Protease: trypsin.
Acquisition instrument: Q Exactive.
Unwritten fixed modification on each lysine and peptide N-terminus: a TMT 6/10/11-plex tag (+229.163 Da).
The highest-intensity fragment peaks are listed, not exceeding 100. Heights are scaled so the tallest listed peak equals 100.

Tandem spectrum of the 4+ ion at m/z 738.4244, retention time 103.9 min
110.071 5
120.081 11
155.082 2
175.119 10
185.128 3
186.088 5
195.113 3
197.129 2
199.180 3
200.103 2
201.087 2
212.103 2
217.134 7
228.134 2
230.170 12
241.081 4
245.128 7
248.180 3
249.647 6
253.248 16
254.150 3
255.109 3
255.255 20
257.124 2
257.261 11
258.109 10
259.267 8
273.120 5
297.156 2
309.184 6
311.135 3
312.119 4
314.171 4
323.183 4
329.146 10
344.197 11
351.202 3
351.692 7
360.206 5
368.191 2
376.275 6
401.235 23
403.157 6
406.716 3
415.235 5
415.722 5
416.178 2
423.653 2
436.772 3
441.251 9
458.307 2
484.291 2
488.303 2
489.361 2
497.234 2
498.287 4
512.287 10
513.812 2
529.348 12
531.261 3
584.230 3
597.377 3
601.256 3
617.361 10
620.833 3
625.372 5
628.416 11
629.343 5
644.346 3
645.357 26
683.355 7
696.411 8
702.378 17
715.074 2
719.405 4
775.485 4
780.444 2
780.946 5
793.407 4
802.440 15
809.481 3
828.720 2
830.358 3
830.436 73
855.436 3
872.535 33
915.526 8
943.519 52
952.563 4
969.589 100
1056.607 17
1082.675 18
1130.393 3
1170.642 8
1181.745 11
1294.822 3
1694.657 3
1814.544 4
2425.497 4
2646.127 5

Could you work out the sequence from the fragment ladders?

Since the precursor at m/z 738.4244 has charge 4+, its neutral mass is 2949.668 Da.

y ions in order from the C-terminus, measured from water plus a proton (19.018):
y1 175.119: +156.101 = R
y? 458.307: +283.188 = unidentified residues
y? 529.348: +71.041 = A
y? 628.416: +99.068 = V
y? 775.485: +147.069 = F
y? 872.535: +97.050 = P
y? 969.589: +97.054 = P
y? 1082.675: +113.086 = L/I
y? 1181.745: +99.070 = V
y? 1294.822: +113.077 = L/I
Final y -> MH+: 1655.85 = unidentified residues

b ions in order from the N-terminus, measured from a proton (1.007):
b2 401.235: +400.228 = a gap that could be G + N, after taking off the terminal +229.16
b3 498.287: +97.052 = P
b4 645.357: +147.070 = F
b5 702.378: +57.021 = G
b6 830.436: +128.058 = Q
b7 943.519: +113.083 = L/I
b8 1056.607: +113.088 = L/I
b9 1170.642: +114.035 = N

b 1170.642 plus y 1294.822 differs from the neutral mass plus two protons by 486.22 = unidentified residues

What the steps support is [400.228]PFGQLLN[486.22]LVLPPFVA[283.188]R; they leave the rest open. Leu and Ile weigh the same, so both are written L.

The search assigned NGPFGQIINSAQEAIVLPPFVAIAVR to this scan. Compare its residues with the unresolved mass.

- [TMT6plex]-NG: calculated 400.227, observed 400.228
- SAQEA: calculated 486.207, observed 486.22
- IAV: calculated 283.190, observed 283.188
The whole peptide comes to 2949.664 Da, against 2949.668 measured.

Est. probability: 99%
Assignments:
- 120.08: imm. F
- 155.08: int. GP
- 175.12: y1
- 185.13: int. AI
- 186.09: int. GQ
- 195.11: int. PP
- 200.10: int. AQ
- 201.09: int. EA
- 217.13: int. PF-CO
- 228.13: int. IN
- 230.17: intact tag
- 245.13: int. PF
- 255.11: int. NSA-H2O
- 258.11: int. QE
- 273.12: int. NSA
- 311.14: int. AQE-H2O
- 314.17: int. EAI
- 329.15: int. AQE
- 344.20: int. PFV
- 401.24: b2
- 415.24: int. PFVA
- 416.18: int. SAQE
- 436.77: y8 2+
- 441.25: int. PPFV
- 458.31: y4
- 498.29: b3
- 512.29: int. PPFVA
- 529.35: y5
- 617.36: a4
- 625.37: int. PPFVAI
- 628.42: y6
- 645.36: b4
- 702.38: b5
- 775.49: y7
- 802.44: a6
- 830.44: b6
- 872.54: y8
- 915.53: a7
- 943.52: b7
- 952.56: y9-NH3
- 969.59: y9
- 1056.61: b8
- 1082.68: y10
- 1170.64: b9
- 1181.75: y11
- 1294.82: y12